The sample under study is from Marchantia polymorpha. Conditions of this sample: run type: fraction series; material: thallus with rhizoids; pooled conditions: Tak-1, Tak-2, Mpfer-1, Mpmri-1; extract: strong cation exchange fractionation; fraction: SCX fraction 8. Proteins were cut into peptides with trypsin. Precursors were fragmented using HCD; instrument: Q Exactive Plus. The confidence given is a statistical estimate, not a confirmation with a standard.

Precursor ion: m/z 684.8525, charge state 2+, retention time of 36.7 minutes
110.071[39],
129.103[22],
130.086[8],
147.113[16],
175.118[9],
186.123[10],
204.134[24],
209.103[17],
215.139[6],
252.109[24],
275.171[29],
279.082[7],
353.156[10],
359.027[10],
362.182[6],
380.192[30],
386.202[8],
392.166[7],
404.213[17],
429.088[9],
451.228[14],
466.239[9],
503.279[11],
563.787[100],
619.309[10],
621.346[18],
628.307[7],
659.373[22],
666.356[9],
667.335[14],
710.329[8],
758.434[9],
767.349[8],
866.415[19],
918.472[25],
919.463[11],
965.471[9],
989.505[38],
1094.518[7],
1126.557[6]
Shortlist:
  LEHAC[+57.0215]VGVVEAGK [99%]
Modifications: carbamidomethylation on C5
Chemical formula: C58H97N17O19S
Calculated monoisotopic mass: 1367.6867 Da
Precursor mass error: +2.7 ppm
Cleavages seen: 12 of 12
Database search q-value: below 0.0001
Measured neutral mass: 1367.690 Da
Annotated peaks: [(563.79, "y(11)++"), (110.07, "imm. H"), (989.51, "y(10)+"), (380.19, "b(3)+"), (275.17, "y(3)+"), (918.47, "y(9)+"), (204.13, "y(2)+"), (129.10, "y(1)-H2O+"), (659.37, "y(7)+"), (866.42, "b(8)+"), (209.10, "internal HA"), (404.21, "y(4)+"), (147.11, "y(1)+"), (451.23, "b(4)+"), (503.28, "y(5)+"), (619.31, "y(12)-H2O++"), (186.12, "y(2)-H2O+"), (758.43, "y(8)+"), (130.09, "y(1)-NH3+"), (710.33, "b(6)+"), (386.20, "y(4)-H2O+"), (767.35, "b(7)+"), (628.31, "y(12)++"), (1094.52, "b(10)+"), (215.14, "a(2)+"), (1126.56, "y(11)+"), (362.18, "b(3)-H2O+")]